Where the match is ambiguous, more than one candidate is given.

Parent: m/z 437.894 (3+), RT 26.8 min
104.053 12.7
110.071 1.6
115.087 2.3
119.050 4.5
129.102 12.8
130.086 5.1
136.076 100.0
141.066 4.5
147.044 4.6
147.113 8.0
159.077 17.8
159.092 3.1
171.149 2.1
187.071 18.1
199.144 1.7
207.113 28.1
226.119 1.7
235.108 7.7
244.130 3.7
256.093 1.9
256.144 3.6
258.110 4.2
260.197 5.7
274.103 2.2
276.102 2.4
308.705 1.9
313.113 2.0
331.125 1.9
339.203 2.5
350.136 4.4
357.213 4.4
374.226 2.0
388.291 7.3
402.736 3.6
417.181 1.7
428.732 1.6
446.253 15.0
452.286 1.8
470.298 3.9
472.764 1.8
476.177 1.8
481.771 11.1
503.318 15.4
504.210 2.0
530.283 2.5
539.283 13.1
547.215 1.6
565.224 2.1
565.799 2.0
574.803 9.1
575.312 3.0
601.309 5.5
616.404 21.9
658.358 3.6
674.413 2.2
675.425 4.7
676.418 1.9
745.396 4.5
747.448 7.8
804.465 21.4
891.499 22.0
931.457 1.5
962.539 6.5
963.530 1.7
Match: YADASGMLDKLK
Confidence: very strong
Other possibilities: -
Matched intensity: 86% | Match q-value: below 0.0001 | Protein: DNA gyrase subunit B (gyrB, F0RGC0) | Location: 306-317 | Organism: Cellulophaga lytica | Observed mass: 1310.660 Da
Assigned peaks:
147.113  y1
260.197  y2
388.291  y3
503.318  y4
616.404  y5
308.705  y5 2+
747.448  y6
374.226  y6 2+
804.465  y7
402.736  y7 2+
891.499  y8
446.253  y8 2+
962.539  y9
481.771  y9 2+
539.283  y10 2+
574.803  y11 2+
235.108  b2
350.136  b3
565.224  b6
129.102  y1-H2O
130.086  y1-NH3
472.764  y9-H2O 2+
530.283  y10-H2O 2+
565.799  y11-H2O 2+
547.215  b6-H2O
207.113  a2
141.066  int AS-H2O
159.077  int AS
187.071  int AD
244.130  int DK
256.093  int DAS-H2O
258.110  int ADA
274.103  int DAS
276.102  int SGM
331.125  int DASG
357.213  int LDK
417.181  int GMLD
470.298  int LDKL
104.053  immonium M
136.076  immonium Y

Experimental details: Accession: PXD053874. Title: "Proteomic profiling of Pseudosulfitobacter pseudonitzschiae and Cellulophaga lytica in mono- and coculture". Species in the dataset: Cellulophaga lytica and Pseudosulfitobacter pseudonitzschiae. The study examines how coculture on agar affects the proteomes of the marine bacteria Pseudosulfitobacter pseudonitzschiae SW and Cellulophaga lytica PlyA2, which interact through microbial hitchhiking. Monocultures of each strain and cocultures were grown on rich marine agar, with four biological replicate plates per condition, and analysed by label-free shotgun proteomics. Experimental condition: material: cells from agar colonies; medium: RMAR agar (1.2% agar). Protease for the digest: trypsin. Spectra were recorded on Orbitrap Exploris 480 using HCD fragmentation.